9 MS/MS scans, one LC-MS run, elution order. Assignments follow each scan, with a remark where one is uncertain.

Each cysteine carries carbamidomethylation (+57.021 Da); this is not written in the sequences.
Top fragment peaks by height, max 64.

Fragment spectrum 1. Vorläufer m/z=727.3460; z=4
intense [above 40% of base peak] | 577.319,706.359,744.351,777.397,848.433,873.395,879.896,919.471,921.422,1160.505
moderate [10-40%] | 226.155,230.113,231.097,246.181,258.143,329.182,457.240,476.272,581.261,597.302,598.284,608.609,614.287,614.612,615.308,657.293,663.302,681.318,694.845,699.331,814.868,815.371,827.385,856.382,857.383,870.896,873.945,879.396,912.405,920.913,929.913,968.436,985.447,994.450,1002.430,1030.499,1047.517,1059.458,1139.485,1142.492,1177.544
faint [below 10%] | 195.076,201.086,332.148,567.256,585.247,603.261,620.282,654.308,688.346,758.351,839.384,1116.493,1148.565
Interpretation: KAEGAGTEEEGTPKENETQAAAETTEVK via the M+1 peak
Conf.: 98%
Organism: Zalophus californianus | Observed mass: 2905.355 Da (M+1 peak)
What each peak is:
y_2: 246.181
y_4: 476.272
y_5: 577.319
y_6: 706.359
y_7: 777.397
y_8: 848.433
y_9: 919.471
b_3: 329.182
b_5: 457.240
b_7: 615.308
b_8: 744.351
b_9: 873.395
b_10: 1002.430
b_11: 1059.458
b_12: 1160.505
b_16^2: 814.868
b_17^2: 879.396
b_18^2: 929.913
b_18^3: 620.282
y_6-H2O: 688.346
y_10-NH3: 1030.499
b_7-H2O: 597.302
b_7-NH3: 598.284
b_12-H2O: 1142.492
b_18-H2O^2: 920.913
internal-AE: 201.086
internal-PK: 226.155
internal-TQ: 230.113
internal-TE: 231.097
internal-KE: 258.143
internal-PKENET: 699.331
b_16^2 M+1: 815.371
b_17^2 M+1: 879.896
b_18-H2O^2 M+1: 921.422

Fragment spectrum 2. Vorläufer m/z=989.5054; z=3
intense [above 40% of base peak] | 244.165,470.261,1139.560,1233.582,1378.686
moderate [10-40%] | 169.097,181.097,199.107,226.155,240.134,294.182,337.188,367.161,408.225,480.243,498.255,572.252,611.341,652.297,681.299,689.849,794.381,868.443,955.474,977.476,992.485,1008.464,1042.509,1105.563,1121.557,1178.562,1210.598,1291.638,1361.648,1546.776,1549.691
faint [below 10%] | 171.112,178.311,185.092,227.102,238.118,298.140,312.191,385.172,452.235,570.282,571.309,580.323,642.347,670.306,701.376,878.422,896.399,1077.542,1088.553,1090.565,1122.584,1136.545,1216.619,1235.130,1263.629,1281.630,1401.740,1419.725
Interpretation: ADPTLLN(+0.98)NHSNLKPAPAAPSSPEATPEPK via the M+1 peak
Conf.: 40%
Other contenders: ADPTLLNN(+0.98)HSNLKPAPAAPSSPEATPEPK via the M+1 peak 35%; ADPTLLNNHSN(+0.98)LKPAPAAPSSPEATPEPK via the M+1 peak 10%
Organism: Zalophus californianus | Observed mass: 2965.494 Da (M+1 peak)
What each peak is (first sequence):
y_2: 244.165
y_4: 470.261
y_5: 571.309
y_6: 642.347
y_8: 868.443
y_9: 955.474
y_10: 1042.509
y_11: 1139.560
y_11^2: 570.282
y_12: 1210.598
y_13: 1281.630
y_14: 1378.686
y_14^2: 689.849
y_16: 1546.776
b_4: 385.172
b_5: 498.255
b_6: 611.341
b_9: 977.476
b_12: 1291.638
b_13: 1419.725
y_2-H2O: 226.155
y_11-H2O: 1121.557
y_13-H2O: 1263.629
b_4-H2O: 367.161
b_5-H2O: 480.243
internal-PA: 169.097
internal-PT-CO: 171.112
internal-PT-H2O: 181.097
internal-PS: 185.092
internal-PT: 199.107
internal-PE: 227.102
internal-APA: 240.134
internal-PTL-H2O: 294.182
internal-PEA: 298.140
internal-PTL: 312.191
internal-PAPA: 337.188
internal-PAPAA: 408.225

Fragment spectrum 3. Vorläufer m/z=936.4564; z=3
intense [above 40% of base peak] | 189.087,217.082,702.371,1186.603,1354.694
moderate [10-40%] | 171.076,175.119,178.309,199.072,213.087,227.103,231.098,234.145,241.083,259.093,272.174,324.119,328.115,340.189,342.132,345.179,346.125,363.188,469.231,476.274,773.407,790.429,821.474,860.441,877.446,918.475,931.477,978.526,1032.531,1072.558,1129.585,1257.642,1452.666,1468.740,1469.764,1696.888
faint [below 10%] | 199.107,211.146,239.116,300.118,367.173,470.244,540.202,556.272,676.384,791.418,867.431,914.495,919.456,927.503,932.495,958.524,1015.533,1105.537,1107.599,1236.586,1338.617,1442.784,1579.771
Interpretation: SEEETSPLVTHQNPAGPTASAPELESK via the M+1 peak
Conf.: 99%
Organism: Zalophus californianus | Observed mass: 2806.347 Da (M+1 peak)
What each peak is:
y_2: 234.145
y_3: 363.188
y_4: 476.274
y_6: 702.371
y_7: 773.407
y_8: 860.441
y_9: 931.477
y_10: 1032.531
y_11: 1129.585
y_12: 1186.603
y_13: 1257.642
y_14: 1354.694
y_15: 1468.740
y_17^2: 867.431
y_21^2: 1072.558
b_2: 217.082
b_3: 346.125
b_12: 1338.617
b_13: 1452.666
y_3-H2O: 345.179
y_16-NH3: 1579.771
b_2-H2O: 199.072
b_3-H2O: 328.115
a_2: 189.087
internal-PT: 199.107
internal-PL: 211.146
internal-ET-H2O: 213.087
internal-PE: 227.103
internal-ET: 231.098
internal-TH: 239.116
internal-EE-H2O: 241.083
internal-EE: 259.093
internal-PEL: 340.189
internal-THQ: 367.173
internal-PELE: 469.231
internal-PLVTHQ: 676.384

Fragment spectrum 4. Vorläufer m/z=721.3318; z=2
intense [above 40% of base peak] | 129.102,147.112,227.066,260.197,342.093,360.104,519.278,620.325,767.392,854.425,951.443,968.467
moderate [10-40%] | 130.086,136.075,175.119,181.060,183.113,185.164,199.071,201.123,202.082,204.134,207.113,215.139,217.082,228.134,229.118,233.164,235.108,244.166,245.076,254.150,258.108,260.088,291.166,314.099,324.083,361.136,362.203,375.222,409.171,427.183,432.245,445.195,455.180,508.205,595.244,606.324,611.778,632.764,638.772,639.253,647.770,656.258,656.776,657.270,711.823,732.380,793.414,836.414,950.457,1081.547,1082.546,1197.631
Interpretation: EDDLNSFTSGDLK via the M+1 peak
Conf.: 99%
Organism: Zalophus californianus | Observed mass: 1440.649 Da (M+1 peak)
What each peak is:
y_1: 147.112
y_2: 260.197
y_3: 375.222
y_4: 432.245
y_5: 519.278
y_6: 620.325
y_7: 767.392
y_8: 854.425
y_9: 968.467
y_10: 1081.547
b_2: 245.076
b_3: 360.104
y_1-H2O: 129.102
y_1-NH3: 130.086
y_8-H2O: 836.414
y_9-H2O: 950.457
y_9-NH3: 951.443
b_2-H2O: 227.066
b_3-H2O: 342.093
b_4-H2O: 455.180
b_6-H2O: 656.258
a_2: 217.082
parent-H2O^2: 711.823
internal-DL-CO: 201.123
internal-NS: 202.082
internal-SF-CO: 207.113
internal-LN: 228.134
internal-DL: 229.118
internal-SF: 235.108
internal-SGD: 260.088
internal-TSGD: 361.136
y_10 M+1: 1082.546

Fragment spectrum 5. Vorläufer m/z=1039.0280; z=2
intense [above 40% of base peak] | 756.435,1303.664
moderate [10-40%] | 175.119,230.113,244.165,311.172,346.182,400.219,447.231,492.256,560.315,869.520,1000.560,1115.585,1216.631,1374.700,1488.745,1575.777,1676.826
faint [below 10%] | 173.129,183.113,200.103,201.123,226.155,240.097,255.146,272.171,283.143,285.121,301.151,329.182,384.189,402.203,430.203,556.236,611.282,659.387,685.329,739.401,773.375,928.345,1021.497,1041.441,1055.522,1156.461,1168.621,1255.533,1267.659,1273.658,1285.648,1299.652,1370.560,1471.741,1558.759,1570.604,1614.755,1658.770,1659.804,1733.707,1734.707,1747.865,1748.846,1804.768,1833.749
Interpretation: VTQATSNASTDMLPVITGNR via the M+1 peak
Conf.: 99%
Organism: Zalophus californianus | Observed mass: 2076.041 Da (M+1 peak)
What each peak is:
y_1: 175.119
y_3: 346.182
y_4: 447.231
y_5: 560.315
y_6: 659.387
y_7: 756.435
y_8: 869.520
y_9: 1000.560
y_10: 1115.585
y_11: 1216.631
y_12: 1303.664
y_13: 1374.700
y_14: 1488.745
y_15: 1575.777
y_16: 1676.826
y_17: 1747.865
b_2: 201.123
b_3: 329.182
b_4: 400.219
b_8: 773.375
y_4-NH3: 430.203
y_12-H2O: 1285.648
y_15-NH3: 1558.759
y_16-NH3: 1659.804
b_2-H2O: 183.113
b_3-H2O: 311.172
a_2: 173.129
internal-QA: 200.103
internal-TQ: 230.113
internal-TQA: 301.151

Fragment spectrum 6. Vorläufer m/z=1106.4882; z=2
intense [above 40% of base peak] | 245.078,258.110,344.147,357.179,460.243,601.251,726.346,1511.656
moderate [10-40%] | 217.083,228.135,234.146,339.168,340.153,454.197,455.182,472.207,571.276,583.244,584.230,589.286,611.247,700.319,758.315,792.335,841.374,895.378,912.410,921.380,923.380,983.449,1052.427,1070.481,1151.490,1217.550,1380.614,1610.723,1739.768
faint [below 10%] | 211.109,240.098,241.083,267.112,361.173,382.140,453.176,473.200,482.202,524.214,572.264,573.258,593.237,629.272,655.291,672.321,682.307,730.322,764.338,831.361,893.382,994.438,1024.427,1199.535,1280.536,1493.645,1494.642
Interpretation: DEVQEVMYFSAADHEPESK via the M+1 peak
Conf.: 99%
Organism: Zalophus californianus | Observed mass: 2210.962 Da (M+1 peak)
What each peak is:
y_2: 234.146
y_4: 460.243
y_5: 589.286
y_6: 726.346
y_7: 841.374
y_8: 912.410
y_9: 983.449
y_10: 1070.481
y_11: 1217.550
y_12: 1380.614
y_13: 1511.656
y_14: 1610.723
y_15: 1739.768
b_2: 245.078
b_3: 344.147
b_4: 472.207
b_5: 601.251
b_6: 700.319
b_7: 831.361
y_5-H2O: 571.276
y_5-NH3: 572.264
y_8-NH3: 895.378
y_11-H2O: 1199.535
y_13-H2O: 1493.645
y_13-NH3: 1494.642
b_4-H2O: 454.197
b_4-NH3: 455.182
b_5-H2O: 583.244
b_6-H2O: 682.307
b_18-NH3^2: 1024.427
a_2: 217.083
a_5: 573.258
a_6: 672.321
internal-VQ: 228.135
internal-QE-H2O: 240.098
internal-QE: 258.110
internal-HE: 267.112
internal-EVQ-H2O: 339.168
internal-EVQ: 357.179
internal-DHE: 382.140
internal-ADHE: 453.176

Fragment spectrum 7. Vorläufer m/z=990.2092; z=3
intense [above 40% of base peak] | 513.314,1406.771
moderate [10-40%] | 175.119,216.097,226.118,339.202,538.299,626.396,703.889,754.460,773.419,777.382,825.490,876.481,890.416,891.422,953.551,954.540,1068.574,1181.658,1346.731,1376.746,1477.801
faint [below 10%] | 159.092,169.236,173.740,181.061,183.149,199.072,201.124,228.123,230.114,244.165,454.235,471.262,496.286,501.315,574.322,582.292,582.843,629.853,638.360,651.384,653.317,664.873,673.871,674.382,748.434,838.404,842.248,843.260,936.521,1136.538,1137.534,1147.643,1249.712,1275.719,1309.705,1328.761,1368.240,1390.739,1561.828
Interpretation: SQPPGTGKPIQGLTQAPQIDQAQLPLQR via the M+1 peak
Conf.: 90%
Organism: Zalophus californianus | Observed mass: 2967.606 Da (M+1 peak)
What each peak is:
y_1: 175.119
y_4: 513.314
y_5: 626.396
y_6: 754.460
y_7: 825.490
y_8: 953.551
y_9: 1068.574
y_10: 1181.658
y_11: 1309.705
y_12: 1406.771
y_12^2: 703.889
y_13: 1477.801
y_26^2: 1376.746
b_2: 216.097
b_16: 1561.828
y_4-NH3: 496.286
y_8-NH3: 936.521
y_26-NH3^2: 1368.240
b_2-NH3: 199.072
internal-QP: 226.118
internal-TQ: 230.114
internal-PIQ: 339.202
internal-PPGTGK: 538.299

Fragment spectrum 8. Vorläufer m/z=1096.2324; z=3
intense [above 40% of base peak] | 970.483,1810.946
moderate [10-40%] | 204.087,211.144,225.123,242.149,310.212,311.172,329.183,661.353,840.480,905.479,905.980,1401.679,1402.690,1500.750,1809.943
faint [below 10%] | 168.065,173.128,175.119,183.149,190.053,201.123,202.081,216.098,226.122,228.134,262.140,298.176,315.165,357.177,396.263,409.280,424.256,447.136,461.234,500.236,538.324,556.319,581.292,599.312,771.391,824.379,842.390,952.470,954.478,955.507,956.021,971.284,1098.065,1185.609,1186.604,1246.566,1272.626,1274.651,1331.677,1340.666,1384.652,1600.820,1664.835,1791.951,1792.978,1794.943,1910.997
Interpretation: LQSLNSSEDSTTLVPLVVESSKPPDTVAQDK via the M+2 peak
Conf.: 45%
Other contenders: LQSLN(+0.98)SSEDSTTLVPLVVESSKPPDTVAQDK via the M+1 peak 45%
Deamidation and a 13C precursor both add about 1 Da.
Organism: Zalophus californianus | Observed mass: 3285.675 Da (M+2 peak)
What each peak is (first sequence):
y_2: 262.140
y_4: 461.234
y_6: 661.353
y_9: 970.483
y_11: 1185.609
y_12: 1272.626
y_13: 1401.679
y_14: 1500.750
y_17: 1809.943
y_17^2: 905.479
b_2: 242.149
b_3: 329.183
b_5: 556.319
y_9-H2O: 952.470
y_13-NH3: 1384.652
y_17-H2O: 1791.951
b_2-NH3: 225.123
b_3-H2O: 311.172
b_4-H2O: 424.256
b_8-NH3: 842.390
b_12-NH3: 1246.566
internal-SL-CO: 173.128
internal-PL-CO: 183.149
internal-SL: 201.123
internal-NS: 202.081
internal-PL: 211.144
internal-QS: 216.098
internal-LN: 228.134
internal-LVP: 310.212
internal-SLN: 315.165
internal-VPLV: 409.280
internal-PLVVE: 538.324
internal-PPDTVA: 581.292
y_17^2 M+1: 905.980
y_11 M+1: 1186.604
y_13 M+1: 1402.690
y_17 M+1: 1810.946

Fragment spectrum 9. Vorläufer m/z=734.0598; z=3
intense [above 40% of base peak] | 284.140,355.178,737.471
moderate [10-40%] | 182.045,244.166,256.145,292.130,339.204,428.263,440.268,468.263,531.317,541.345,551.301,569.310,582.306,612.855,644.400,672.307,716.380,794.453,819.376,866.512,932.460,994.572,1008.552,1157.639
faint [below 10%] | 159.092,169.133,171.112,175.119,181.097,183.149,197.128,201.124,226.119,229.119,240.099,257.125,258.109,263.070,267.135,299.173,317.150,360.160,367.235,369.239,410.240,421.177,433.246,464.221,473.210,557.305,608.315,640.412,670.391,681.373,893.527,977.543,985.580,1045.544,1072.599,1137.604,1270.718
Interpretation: GLQQ(+0.98)LDMLDLSNNLLTSVPK
Conf.: 45%
Other contenders: GLQQLDMLDLSNNLLTSVPK via the M+1 peak 30%; none of these 25%
Deamidation and a 13C precursor both add about 1 Da.
Observed mass: 2199.158 Da
What each peak is (first sequence):
y_2: 244.166
y_5: 531.317
y_6: 644.400
y_9: 985.580
y_10: 1072.599
b_2: 171.112
b_3: 299.173

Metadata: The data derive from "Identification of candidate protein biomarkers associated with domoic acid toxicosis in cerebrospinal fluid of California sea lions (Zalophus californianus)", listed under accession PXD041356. The sample material stems from Zalophus californianus. Proteomics of cerebrospinal fluid from stranded California sea lions to find candidate biomarkers of domoic acid toxicosis. Animals were grouped as acute toxicosis (n=8), chronic toxicosis (n=19) or no toxicosis (n=13), with 40 post-mortem CSF samples analysed label-free. The sample: material: cerebrospinal fluid; setting: stranded animals in rehabilitation, collected post-mortem. Proteolytic enzyme: trypsin. Measurements were performed with Orbitrap Fusion Lumos as the instrument.